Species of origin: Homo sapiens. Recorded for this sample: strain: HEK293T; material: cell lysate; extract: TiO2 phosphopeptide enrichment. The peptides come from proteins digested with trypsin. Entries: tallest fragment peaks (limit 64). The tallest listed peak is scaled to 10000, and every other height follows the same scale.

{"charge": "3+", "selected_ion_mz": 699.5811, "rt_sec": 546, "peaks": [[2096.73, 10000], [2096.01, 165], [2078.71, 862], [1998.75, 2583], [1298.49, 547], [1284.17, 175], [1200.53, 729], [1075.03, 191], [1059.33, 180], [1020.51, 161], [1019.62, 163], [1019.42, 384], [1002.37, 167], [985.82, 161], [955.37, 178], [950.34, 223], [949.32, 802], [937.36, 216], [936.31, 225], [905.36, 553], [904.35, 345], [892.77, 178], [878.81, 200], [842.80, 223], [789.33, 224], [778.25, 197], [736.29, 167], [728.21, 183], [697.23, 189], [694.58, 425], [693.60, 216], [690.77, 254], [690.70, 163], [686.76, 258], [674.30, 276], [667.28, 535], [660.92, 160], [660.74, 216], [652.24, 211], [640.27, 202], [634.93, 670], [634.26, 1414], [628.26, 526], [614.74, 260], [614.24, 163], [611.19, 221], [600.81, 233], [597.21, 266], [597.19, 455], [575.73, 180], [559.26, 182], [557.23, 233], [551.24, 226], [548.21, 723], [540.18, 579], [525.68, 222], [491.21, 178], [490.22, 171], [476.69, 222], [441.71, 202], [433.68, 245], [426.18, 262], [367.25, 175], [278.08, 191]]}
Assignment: KKQDS[Phospho]S[Phospho]DEDDDDDEAPK 0.90
Modified residues: phosphorylation on S5 and phosphorylation on S6 | Monoisotopic mass: 2095.7144 Da | Matched intensity: 41% | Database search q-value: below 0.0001 | Taxon: Homo sapiens | Order taken from the database: K1-S5, S6-D9, D12-K17
Ions assigned: 2096.73 -> parent+ | 548.21 -> b9-H3PO4++ | 667.28 -> b5+ | 597.19 -> b9++ | 904.35 -> y8+ | 674.30 -> y6+ | 789.33 -> y7+ | 778.25 -> b13-H3PO4++ | 367.25 -> b3-H2O+